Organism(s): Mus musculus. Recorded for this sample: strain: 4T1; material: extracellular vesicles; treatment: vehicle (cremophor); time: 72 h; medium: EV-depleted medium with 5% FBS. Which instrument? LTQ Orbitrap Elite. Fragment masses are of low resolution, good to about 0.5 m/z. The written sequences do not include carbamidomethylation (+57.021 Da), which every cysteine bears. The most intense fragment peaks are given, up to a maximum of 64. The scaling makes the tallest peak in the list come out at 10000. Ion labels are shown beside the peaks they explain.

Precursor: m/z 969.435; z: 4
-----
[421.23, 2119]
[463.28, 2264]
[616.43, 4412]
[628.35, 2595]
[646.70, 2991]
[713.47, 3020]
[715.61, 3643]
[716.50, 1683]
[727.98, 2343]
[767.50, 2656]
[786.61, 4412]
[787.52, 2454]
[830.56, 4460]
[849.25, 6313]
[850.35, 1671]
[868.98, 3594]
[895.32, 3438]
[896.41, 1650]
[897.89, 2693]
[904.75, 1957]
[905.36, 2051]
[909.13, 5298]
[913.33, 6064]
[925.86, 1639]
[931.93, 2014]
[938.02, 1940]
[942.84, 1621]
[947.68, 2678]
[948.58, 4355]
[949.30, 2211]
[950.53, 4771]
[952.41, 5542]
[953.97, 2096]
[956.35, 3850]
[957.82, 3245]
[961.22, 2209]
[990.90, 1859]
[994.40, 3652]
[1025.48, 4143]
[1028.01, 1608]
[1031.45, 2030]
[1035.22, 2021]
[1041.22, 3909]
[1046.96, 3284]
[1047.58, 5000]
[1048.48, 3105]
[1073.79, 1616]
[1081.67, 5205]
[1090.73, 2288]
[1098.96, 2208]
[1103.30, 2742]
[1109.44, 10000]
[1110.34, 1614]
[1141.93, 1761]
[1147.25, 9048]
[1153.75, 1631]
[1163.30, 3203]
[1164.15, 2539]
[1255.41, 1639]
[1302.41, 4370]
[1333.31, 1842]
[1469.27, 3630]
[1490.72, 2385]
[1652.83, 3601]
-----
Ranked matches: unassigned
Precursor neutral mass: 3873.711 Da